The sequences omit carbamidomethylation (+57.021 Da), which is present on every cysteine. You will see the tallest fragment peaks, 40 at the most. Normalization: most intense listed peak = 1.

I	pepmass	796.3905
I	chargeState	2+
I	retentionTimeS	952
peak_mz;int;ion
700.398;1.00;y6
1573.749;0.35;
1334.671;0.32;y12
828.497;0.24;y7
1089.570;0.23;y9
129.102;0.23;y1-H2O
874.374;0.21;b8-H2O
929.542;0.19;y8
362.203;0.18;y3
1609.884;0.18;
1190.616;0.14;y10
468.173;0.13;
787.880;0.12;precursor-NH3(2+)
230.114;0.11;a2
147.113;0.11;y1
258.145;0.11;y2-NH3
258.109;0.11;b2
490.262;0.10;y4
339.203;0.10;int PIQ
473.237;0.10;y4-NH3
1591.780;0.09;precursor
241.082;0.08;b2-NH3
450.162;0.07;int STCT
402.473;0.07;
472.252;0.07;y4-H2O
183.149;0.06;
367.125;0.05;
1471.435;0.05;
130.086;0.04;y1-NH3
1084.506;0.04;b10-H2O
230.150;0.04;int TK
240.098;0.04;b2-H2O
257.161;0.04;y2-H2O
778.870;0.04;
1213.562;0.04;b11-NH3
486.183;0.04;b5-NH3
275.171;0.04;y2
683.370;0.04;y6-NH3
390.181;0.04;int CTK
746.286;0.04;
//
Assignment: QEGSTCTKPIQSQK
Confidence: 0.99
Chemical formula: C64H110N20O25S
Monoisotopic mass: 1590.7672 Da
Explained intensity: 82%
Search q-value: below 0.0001
Measured neutral mass: 1590.766 Da

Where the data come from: Sample from Schistosoma mansoni. Sample details: material: esophageal fragment; time: adult, 45 days after mouse infection. Digest: trypsin.